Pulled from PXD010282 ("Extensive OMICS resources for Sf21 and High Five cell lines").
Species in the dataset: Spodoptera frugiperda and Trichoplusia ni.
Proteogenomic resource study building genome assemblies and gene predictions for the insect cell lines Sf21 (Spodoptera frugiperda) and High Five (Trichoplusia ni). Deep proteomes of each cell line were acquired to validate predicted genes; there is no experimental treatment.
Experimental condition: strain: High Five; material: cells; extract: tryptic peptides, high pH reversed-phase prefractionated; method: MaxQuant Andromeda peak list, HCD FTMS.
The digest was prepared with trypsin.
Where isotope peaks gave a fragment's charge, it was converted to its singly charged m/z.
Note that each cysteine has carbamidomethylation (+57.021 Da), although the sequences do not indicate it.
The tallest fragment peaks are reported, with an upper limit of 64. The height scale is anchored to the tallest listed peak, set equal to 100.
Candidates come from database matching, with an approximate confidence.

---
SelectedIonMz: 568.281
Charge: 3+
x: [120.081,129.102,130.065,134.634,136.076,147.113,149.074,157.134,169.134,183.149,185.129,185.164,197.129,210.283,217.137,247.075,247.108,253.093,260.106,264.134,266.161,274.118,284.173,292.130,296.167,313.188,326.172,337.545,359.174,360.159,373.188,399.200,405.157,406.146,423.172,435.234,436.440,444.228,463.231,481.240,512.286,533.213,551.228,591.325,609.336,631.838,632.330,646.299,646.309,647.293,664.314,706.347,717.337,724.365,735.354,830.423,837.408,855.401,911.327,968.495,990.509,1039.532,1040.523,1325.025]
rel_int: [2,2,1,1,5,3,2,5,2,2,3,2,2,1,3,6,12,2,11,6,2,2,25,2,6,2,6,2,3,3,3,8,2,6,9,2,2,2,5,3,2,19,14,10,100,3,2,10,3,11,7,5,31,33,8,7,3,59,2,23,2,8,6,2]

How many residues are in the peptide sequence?
Length: 14 residues.

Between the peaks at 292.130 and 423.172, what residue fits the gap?
That is a gap of 131.042, so it matches methionine (M) (residue mass 131.040).

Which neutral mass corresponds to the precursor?
The calculation (m/z − 1.00728) × 3 returns 1701.821 Da.

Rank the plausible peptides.
  QYMQLAIMDPLDHK (confident)

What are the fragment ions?
147.113 y1; 284.173 y2; 399.200 y3; 512.286 y4; 609.336 y5; 724.365 y6; 855.401 y7; 968.495 y8; 1039.532 y9; 292.130 b2; 423.172 b3; 551.228 b4; 664.314 b5; 735.354 b6; 129.102 y1-H2O; 266.161 y2-H2O; 591.325 y5-H2O; 296.167 y5-H2O^2; 631.838 y11-H2O^2; 632.330 y11-NH3^2; 274.118 b2-H2O; 405.157 b3-H2O; 406.146 b3-NH3; 533.213 b4-H2O; 646.299 b5-H2O; 647.293 b5-NH3; 717.337 b6-H2O; 830.423 b7-H2O; 264.134 a2; 157.134 LA-CO internal; 185.129 LA internal; 247.075 MD internal; 253.093 DH internal; 260.106 MQ internal; 313.188 QLA internal; 326.172 DPL internal; 360.159 IMD internal; 444.228 MQLA internal; 463.231 PLDH internal; 136.076 imm. Y

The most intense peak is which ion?
m/z 609.336 is identified as y5, representing the last 5 residues (PLDHK), charge 1+.

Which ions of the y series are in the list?
y1, y2, y3, y4, y5, y6, y7, y8 and y9.

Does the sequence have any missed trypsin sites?
Zero missed sites.

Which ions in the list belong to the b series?
b2, b3, b4, b5 and b6.